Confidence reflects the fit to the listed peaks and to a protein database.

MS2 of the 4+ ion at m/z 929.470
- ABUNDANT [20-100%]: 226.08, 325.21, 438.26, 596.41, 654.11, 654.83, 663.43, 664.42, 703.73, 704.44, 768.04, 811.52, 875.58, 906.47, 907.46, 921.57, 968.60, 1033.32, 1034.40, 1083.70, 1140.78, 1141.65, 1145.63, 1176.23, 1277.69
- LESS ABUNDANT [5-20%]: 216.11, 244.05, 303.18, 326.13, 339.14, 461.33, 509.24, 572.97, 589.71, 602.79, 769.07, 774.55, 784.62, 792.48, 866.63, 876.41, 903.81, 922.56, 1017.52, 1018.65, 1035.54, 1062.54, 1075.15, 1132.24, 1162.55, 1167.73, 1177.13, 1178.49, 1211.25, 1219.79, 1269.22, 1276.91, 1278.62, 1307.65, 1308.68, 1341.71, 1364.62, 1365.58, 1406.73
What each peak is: 303.18 -> b2, 325.21 -> y3, 438.26 -> y4, 461.33 -> b8^2+, 596.41 -> b5, 654.83 -> b11^2+, 663.43 -> y6, 664.42 -> y6 isotope, 768.04 -> b13^2+, 792.48 -> y7, 811.52 -> b14^2+, 875.58 -> b15^2+, 906.47 -> y8, 907.46 -> y8 isotope, 921.57 -> b8, 922.56 -> b8 isotope, 968.60 -> b17^2+, 1017.52 -> y9-NH3, 1033.32 -> b18^2+, 1083.70 -> b19^2+, 1140.78 -> b20^2+, 1145.63 -> y10-NH3, 1162.55 -> y10, 1176.23 -> b21^2+, 1219.79 -> b22^2+, 1269.22 -> y23^2+, 1277.69 -> y11, 1278.62 -> y11 isotope, 1307.65 -> b11, 1308.68 -> b11 isotope, 1364.62 -> y12, 1365.58 -> y12 isotope, 1406.73 -> b12
Hits:
* R[Label:13C(6)15N(4)]K[Label:13C(6)15N(2)]PPVPLDWAEVQSQGEETNASDQQNEPQLGLK[Label:13C(6)15N(2)] (0.99)
Mods: a heavy SILAC label on R1, a heavy SILAC label on K2 and a heavy SILAC label on K33; Calculated monoisotopic mass: 3713.8495 Da; Bonds covered: 21 of 32; From protein: SUMO-activating enzyme subunit 2 (UBA2, Q9UBT2); Residues: 276-308; Organism: Homo sapiens; Order taken from the database: R1-K2, P3-V5, P6-D8, W9-A10, G16-E17, P28-Q29, G31-K33

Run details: The sample under study is from Homo sapiens. Instrument used: Orbitrap Fusion. MS2 resolution: low (0.5 m/z tolerance).